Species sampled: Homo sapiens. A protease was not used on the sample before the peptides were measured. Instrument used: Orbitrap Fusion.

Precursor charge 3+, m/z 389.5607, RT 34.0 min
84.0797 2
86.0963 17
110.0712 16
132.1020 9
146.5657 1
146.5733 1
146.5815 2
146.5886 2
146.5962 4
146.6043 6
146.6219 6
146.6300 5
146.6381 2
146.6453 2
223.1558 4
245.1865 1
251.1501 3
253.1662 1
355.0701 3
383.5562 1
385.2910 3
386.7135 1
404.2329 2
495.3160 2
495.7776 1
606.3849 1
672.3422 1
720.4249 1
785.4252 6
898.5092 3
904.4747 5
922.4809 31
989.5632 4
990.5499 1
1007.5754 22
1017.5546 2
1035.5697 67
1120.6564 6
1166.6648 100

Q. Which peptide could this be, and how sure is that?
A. HLRAKNSDLL
Match probability: 99%

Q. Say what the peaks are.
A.
precursor+	1166.6648
b9+	1035.5697
b8+	922.4809
a9+	1007.5754
imm L/I	86.0963
imm H	110.0712
y1+	132.1020
b8-H2O+	904.4747
a2+	223.1558
b2+	251.1501
y8-H2O+	898.5092
b9-H2O+	1017.5546
imm K-NH3	84.0797
b7++	404.2329
precursor-H2O+++	383.5562
b5+	606.3849
y2+	245.1865
b6+	720.4249

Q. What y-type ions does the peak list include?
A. y1 and y2.

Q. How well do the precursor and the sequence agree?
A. The calculated m/z is 389.5595, so the error is +3.0 ppm.

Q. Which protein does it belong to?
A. Transcription factor Jun (JUN, P05412), residues 52 to 61.

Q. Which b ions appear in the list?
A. b2, b5, b6, b7, b8 and b9.